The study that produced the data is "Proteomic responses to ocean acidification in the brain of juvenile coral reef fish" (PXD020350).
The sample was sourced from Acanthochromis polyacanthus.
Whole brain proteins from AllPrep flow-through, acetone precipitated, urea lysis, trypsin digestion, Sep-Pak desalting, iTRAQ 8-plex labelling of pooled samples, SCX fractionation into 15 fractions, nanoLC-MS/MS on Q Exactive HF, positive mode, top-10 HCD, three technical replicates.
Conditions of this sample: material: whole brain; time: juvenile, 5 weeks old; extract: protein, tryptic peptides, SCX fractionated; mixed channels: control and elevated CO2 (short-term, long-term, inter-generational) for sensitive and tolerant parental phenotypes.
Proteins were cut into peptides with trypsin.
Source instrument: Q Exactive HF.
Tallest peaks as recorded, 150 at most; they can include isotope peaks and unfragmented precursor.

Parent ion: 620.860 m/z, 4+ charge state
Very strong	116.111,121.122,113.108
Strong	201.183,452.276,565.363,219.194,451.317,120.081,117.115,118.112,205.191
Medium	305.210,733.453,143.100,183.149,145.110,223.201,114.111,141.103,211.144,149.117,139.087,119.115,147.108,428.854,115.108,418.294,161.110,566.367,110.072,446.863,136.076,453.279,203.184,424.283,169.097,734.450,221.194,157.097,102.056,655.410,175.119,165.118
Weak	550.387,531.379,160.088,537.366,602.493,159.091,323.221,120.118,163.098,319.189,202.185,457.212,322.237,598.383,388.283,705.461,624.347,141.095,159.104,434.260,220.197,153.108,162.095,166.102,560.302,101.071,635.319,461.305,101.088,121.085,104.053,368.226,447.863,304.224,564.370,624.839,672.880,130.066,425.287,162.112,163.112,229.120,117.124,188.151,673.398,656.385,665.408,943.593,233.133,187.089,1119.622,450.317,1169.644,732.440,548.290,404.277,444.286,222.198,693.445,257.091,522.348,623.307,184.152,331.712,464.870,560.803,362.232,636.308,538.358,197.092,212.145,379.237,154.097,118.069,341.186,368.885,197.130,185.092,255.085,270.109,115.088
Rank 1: [iTRAQ8plex]-FIPAPLMDM[Oxidation]FNK[iTRAQ8plex]K[iTRAQ8plex] 0.60 or [iTRAQ8plex]-FIPAPLM[Oxidation]DMFNK[iTRAQ8plex]K[iTRAQ8plex] 0.30
Organism: Acanthochromis polyacanthus
Ion assignments, assuming the first: reporter (116.111) | reporter (121.122) | reporter (113.108) | b1 (452.276) | b2 (565.363) | y1 (451.317) | reporter (117.115) | reporter (118.112) | cleaved tag (305.210) | b4 (733.453) | reporter (114.111) | reporter (119.115) | reporter (115.108) | b2 13C (566.367) | b1 13C (453.279) | a1 (424.283) | a2 (537.366) | reporter (120.118) | internal-PLMD (457.212) | a4 (705.461) | immonium M (104.053) | a1 13C (425.287) | b6 (943.593)